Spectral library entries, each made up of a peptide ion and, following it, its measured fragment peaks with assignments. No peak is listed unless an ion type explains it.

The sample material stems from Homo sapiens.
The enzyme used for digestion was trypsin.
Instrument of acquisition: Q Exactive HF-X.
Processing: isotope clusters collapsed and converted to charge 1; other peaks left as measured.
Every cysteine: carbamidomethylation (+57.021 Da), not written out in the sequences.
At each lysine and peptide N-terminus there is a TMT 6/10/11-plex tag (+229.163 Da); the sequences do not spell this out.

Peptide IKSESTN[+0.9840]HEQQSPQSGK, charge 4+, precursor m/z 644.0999
	101.071 = 10 Imm-Q
	102.055 = 3 Imm-E
	110.072 = 22 Imm-H
	226.119 = 7 int PQ
	230.171 = 35 cleaved tag
	358.266 = 3 y1-H2O+
	376.277 = 4 y1+
	433.298 = 12 y2+
	520.331 = 29 y3+
	631.364 = 8 y4-NH3+
	648.388 = 9 y4+
	728.417 = 4 y5-NH3+
	745.443 = 40 y5+
	832.476 = 6 y6+
	1219.697 = 100 b7+
	1328.762 = 15 a8+
	1356.757 = 22 b8+
	1457.805 = 11 a9+
	1485.800 = 45 b9+
	1585.864 = 4 a10+
	1613.860 = 35 b10+
	1724.904 = 4 b11-NH3+
	1741.916 = 9 b11+
	1810.936 = 6 b12-H2O+
Probability: 95%